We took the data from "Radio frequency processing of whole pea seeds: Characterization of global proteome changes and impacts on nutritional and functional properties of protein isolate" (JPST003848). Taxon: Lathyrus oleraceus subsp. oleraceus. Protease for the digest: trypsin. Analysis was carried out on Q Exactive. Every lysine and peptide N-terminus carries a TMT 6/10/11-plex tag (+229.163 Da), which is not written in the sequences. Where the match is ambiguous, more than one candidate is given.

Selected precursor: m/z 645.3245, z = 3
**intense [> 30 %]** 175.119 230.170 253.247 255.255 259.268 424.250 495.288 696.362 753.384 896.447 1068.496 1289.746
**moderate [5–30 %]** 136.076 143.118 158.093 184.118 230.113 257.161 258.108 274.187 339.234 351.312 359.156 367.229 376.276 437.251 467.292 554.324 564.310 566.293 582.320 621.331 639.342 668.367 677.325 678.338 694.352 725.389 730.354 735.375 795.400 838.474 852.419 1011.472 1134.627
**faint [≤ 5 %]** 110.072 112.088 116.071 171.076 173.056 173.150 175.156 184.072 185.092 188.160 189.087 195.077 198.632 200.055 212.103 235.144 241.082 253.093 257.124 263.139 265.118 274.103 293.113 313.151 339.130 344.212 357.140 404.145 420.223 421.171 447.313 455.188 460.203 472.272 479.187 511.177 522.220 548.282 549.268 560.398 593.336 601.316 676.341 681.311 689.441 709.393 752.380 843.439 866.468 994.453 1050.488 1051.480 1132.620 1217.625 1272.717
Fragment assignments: y1 +R 175.119, y2 +V 274.187, y3 +Y 437.251, y4 +E 566.293, y5 +Q 694.352, y6 +T 795.400, y7 +T 896.447, y8 +N(+0.98) 1011.472, y9 +G 1068.496, b1 +H 367.229, b1++ 184.118, b2 +G 424.250, b3 +A 495.288, b4 +S 582.320, b5 +G 639.342, b6 +G 696.362, b7 +G 753.384, b8 +I 866.468, y1-NH3 158.093, y2-NH3 257.161, y3-NH3 420.223, y4-H2O 548.282, y4-NH3 549.268, y5-H2O 676.341, y5-NH3 677.325, y8-NH3 994.453, y9-H2O 1050.488, b4-H2O 564.310, b5-H2O 621.331, b7-H2O 735.375, a1 339.234, a3 467.292, a4 554.324, a6 668.367, a7 725.389, a8 838.474, internal-GN(+0.98) 173.056, internal-TQ-H2O 212.103, internal-TQ 230.113, internal-YV-CO 235.144, internal-QE 258.108, internal-YV 263.139, internal-EY-CO 265.118, internal-GN(+0.98)T 274.103, internal-EY 293.113, internal-TQE 359.156, internal-QEY 421.171, internal-TTQE 460.203, internal-TQEY 522.220, H immonium 110.072, R-NH3 immonium 112.088, Y immonium 136.076, cleaved tag 230.170
Best hit: HGASGGGIGN(+0.98)TTQEYVR [secure]
Mods: deamidation on N10; Calculated monoisotopic mass: 1932.9493 Da; Precursor mass error: +1.2 ppm; Cleavages seen: 16 of 16; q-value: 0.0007; Source protein: Dehydrin (KIW84_011009, A0A9D4YMF5); Neutral mass: 1932.952 Da